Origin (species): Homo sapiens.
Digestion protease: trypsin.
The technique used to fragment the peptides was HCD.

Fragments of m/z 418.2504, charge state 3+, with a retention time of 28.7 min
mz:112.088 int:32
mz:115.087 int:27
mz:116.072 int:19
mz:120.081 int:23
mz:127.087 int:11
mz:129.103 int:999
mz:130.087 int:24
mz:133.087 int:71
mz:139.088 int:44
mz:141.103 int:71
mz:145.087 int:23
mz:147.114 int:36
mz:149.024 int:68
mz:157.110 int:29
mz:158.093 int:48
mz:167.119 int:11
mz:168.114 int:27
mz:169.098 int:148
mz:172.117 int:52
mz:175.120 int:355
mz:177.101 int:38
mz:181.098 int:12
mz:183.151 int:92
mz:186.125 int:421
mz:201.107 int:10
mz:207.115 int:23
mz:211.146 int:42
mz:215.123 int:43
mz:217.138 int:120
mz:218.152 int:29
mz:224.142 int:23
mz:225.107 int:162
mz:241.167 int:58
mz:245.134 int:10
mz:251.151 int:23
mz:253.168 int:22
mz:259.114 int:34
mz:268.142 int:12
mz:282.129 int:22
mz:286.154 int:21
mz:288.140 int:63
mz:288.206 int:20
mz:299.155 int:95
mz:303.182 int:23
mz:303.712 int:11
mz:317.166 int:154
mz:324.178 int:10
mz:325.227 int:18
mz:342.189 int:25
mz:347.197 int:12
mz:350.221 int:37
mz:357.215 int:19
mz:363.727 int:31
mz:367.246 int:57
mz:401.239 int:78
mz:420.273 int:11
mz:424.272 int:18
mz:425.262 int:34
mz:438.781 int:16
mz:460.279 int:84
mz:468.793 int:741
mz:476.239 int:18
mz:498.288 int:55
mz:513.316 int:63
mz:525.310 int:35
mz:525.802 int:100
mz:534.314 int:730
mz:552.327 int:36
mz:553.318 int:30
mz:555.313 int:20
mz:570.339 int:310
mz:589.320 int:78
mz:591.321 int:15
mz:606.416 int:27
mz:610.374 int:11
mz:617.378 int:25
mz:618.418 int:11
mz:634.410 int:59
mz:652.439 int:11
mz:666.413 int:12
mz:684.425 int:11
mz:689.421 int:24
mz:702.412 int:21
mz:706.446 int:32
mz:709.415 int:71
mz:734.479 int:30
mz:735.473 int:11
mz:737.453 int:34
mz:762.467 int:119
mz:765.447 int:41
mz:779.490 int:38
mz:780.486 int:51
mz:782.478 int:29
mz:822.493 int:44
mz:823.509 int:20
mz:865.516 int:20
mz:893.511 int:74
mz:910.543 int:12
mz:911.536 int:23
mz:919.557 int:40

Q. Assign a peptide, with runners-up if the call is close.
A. GKMPLRGPLQR (0.99)

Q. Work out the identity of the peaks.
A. 175.120 (y1 +R) | 303.182 (y2 +Q) | 513.316 (y4 +PL) | 570.339 (y5 +G) | 363.727 (y6++ +R) | 468.793 (y8++ +PL) | 534.314 (y9++ +M) | 186.125 (b2 +GK) | 317.166 (b3 +M) | 157.110 (y1-H2O) | 158.093 (y1-NH3) | 286.154 (y2-NH3) | 553.318 (y5-NH3) | 709.415 (y6-NH3) | 822.493 (y7-NH3) | 919.557 (y8-NH3) | 460.279 (y8-NH3++) | 525.802 (y9-NH3++) | 168.114 (b2-H2O) | 169.098 (b2-NH3) | 299.155 (b3-H2O) | 183.151 (PL-CO internal) | 211.146 (PL internal) | 342.189 (MPL internal) | 367.246 (PLR internal) | 424.272 (PLRG internal) | 498.288 (MPLR internal) | 634.410 (PLRGPL internal) | 112.088 (imm(R-NH3))

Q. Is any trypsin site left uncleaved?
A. 2 in total, after K2 and R6.

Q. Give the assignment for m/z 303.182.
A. The peak at m/z 303.182 comes from y2, that is, the last 2 residues (QR), charge 1+.